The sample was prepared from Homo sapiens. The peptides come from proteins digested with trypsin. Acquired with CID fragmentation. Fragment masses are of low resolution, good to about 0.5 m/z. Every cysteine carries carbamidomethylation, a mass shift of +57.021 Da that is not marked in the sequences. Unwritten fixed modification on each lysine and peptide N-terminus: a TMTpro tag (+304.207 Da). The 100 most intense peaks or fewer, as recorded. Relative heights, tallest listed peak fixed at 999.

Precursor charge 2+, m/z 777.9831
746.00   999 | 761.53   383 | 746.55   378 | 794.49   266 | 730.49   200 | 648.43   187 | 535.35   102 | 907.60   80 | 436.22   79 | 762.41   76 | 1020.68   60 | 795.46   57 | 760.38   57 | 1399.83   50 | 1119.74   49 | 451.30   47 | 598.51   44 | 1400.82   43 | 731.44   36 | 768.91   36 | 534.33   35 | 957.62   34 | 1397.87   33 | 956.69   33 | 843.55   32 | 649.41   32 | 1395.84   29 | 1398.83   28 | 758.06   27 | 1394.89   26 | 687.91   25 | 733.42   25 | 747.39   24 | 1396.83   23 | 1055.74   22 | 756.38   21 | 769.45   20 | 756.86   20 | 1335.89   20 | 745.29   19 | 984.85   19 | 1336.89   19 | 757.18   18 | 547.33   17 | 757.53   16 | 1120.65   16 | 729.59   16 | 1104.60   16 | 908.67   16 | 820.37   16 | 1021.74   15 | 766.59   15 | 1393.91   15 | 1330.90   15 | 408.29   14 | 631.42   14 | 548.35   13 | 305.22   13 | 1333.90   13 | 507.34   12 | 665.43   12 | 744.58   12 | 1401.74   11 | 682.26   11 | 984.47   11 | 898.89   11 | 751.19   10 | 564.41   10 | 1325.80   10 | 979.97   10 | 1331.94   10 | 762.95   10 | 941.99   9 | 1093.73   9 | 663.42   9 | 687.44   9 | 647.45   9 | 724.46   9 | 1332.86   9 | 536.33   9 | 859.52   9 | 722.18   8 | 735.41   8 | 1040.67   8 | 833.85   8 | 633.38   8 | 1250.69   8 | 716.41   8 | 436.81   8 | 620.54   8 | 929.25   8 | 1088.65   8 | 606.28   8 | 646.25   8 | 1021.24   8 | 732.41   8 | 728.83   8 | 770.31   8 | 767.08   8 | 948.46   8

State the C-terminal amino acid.
Lysine, symbol K.

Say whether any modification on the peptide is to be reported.
Yes, it bears oxidation on M7.

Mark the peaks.
436.22	b1
451.30	y1
535.35	b2
536.33	b2 iso1
598.51	y2
648.43	b3
649.41	b3 iso1
733.42	a4
761.53	b4
762.41	b4 iso1
768.91	p-H2O²⁺
794.49	y4
795.46	y4 iso1
907.60	y5
908.67	y5 iso1
957.62	b6
1020.68	y6
1119.74	y7
1120.65	y7 iso1

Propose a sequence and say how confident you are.
MVLLPVM[Oxidation]K
Estimated probability: 99%
Alternative assignments: none close

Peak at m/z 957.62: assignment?
mz=957.62; ion=b6; description=the first 6 residues (MVLLPV), charge 1+

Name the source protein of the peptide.
Spermatid perinuclear RNA-binding protein (STRBP, Q96SI9), residues 653 to 660.

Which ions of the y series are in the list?
y1, y2, y4, y5, y6 and y7.